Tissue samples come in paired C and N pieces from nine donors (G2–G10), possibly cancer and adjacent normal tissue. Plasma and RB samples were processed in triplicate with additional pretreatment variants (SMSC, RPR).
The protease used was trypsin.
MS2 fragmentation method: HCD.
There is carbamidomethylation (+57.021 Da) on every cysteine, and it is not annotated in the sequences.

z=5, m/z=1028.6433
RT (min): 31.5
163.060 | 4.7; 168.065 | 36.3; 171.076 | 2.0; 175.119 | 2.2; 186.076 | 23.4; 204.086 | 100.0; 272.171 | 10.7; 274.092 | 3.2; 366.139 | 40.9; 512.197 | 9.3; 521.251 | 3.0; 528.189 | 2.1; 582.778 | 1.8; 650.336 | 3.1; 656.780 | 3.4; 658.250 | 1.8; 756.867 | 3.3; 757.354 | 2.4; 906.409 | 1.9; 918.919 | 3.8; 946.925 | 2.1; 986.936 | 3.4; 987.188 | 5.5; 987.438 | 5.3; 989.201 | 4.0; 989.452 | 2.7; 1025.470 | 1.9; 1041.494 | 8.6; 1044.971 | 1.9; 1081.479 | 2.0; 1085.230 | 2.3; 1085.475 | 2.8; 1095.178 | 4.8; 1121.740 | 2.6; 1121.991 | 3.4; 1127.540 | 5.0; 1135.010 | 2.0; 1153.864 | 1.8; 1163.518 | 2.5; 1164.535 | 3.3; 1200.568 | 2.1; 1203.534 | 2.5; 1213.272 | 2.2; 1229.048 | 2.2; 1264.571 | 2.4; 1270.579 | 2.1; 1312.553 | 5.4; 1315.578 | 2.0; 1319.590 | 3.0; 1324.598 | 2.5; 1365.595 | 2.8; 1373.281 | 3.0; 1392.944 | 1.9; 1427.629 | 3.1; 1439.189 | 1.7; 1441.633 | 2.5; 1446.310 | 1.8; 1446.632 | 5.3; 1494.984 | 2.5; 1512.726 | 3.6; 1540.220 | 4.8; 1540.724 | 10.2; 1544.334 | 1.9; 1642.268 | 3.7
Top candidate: no reliable match